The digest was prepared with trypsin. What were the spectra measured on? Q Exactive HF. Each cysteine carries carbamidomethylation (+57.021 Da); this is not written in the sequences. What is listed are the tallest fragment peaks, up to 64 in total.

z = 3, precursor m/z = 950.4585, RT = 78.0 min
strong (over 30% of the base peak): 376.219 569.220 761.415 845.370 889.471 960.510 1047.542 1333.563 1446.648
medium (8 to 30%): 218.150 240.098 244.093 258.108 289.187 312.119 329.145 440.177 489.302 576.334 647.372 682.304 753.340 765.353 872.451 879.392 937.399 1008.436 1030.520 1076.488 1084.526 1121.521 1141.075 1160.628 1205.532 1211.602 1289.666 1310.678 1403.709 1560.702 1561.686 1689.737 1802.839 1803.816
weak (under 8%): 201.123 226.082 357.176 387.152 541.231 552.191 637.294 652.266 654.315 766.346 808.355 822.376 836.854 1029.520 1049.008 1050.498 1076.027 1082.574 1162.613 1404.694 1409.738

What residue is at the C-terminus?
Lysine, symbol K.

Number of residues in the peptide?
Its length is 27 residues.

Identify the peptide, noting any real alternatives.
(-17.03)-QAEQELADAHEQLNELSAQNASISAAK
Certainty: almost certain

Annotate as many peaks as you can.
1047.542 → y11
569.220 → b5
960.510 → y10
761.415 → y8
889.471 → y9
845.370 → b15++
376.219 → y4
1333.563 → b12
1446.648 → b13
440.177 → b4
682.304 → b6
258.108 → internal EQ
1160.628 → y12
1689.737 → b15
576.334 → y6
647.372 → y7
312.119 → b3
872.451 → y9-NH3
240.098 → internal EQ-H2O
244.093 → internal NE
1560.702 → b14
1403.709 → y14
753.340 → b7
329.145 → internal AEQ
1030.520 → y11-NH3
1084.526 → y21++
1141.075 → y22++
489.302 → y5
1289.666 → y13
289.187 → y3
218.150 → y2
357.176 → internal LNE
201.123 → y2-NH3
226.082 → internal NE-H2O
552.191 → b5-NH3
387.152 → internal EQE
836.854 → b15-NH3++
1076.027 → y21-NH3++
1049.008 → y20++

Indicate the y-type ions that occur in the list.
y2, y3, y4, y5, y6, y7, y8, y9, y10, y11, y12, y13, y14, y20, y21 and y22.

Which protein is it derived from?
Myosin heavy chain, muscle (A0A7M7PYU5), residues 1760 to 1786 (other genes whose proteins hold it: 29).